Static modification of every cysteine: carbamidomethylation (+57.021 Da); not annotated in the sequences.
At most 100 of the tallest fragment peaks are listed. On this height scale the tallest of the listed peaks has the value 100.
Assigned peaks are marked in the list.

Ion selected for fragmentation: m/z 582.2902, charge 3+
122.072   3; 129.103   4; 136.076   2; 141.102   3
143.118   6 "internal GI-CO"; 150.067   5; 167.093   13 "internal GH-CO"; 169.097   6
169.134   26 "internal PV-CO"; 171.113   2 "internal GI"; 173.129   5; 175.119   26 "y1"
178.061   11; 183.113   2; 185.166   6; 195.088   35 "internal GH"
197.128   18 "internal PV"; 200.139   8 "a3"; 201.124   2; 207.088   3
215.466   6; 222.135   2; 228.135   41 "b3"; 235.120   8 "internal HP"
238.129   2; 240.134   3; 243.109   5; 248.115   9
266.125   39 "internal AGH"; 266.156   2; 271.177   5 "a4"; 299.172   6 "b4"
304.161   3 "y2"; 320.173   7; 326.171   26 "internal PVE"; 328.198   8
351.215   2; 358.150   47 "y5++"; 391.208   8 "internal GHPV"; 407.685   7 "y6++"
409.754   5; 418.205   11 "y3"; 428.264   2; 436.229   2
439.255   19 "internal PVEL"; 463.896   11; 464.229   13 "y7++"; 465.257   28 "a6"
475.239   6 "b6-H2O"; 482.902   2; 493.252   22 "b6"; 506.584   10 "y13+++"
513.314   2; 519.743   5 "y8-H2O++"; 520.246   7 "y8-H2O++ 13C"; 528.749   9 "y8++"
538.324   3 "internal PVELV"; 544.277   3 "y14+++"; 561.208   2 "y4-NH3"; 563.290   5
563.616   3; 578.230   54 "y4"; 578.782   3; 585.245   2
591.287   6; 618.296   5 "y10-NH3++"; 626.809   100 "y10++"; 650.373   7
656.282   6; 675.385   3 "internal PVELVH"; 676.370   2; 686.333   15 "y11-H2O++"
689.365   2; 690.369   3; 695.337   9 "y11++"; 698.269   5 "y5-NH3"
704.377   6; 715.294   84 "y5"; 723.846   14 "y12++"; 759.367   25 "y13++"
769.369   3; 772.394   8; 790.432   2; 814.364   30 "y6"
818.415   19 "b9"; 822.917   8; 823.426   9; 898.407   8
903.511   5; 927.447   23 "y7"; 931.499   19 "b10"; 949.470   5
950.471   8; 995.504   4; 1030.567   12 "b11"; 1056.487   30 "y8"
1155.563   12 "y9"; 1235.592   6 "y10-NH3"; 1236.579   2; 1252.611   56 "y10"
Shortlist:
  GGIAGHPVELVHCNER [0.99]
Modifications: only the fixed ones | Chemical formula: C73H117N25O23S | Intensity explained: 81% | Bonds covered: 14 of 15 | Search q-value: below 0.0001 | Residues the ladder does not order: none

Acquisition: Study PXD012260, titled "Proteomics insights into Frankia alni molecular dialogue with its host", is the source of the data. The origin of the sample is Frankia alni ACN14a. Experimental condition: strain: ACN14a. For digestion, trypsin was used. Spectra were acquired on Q Exactive.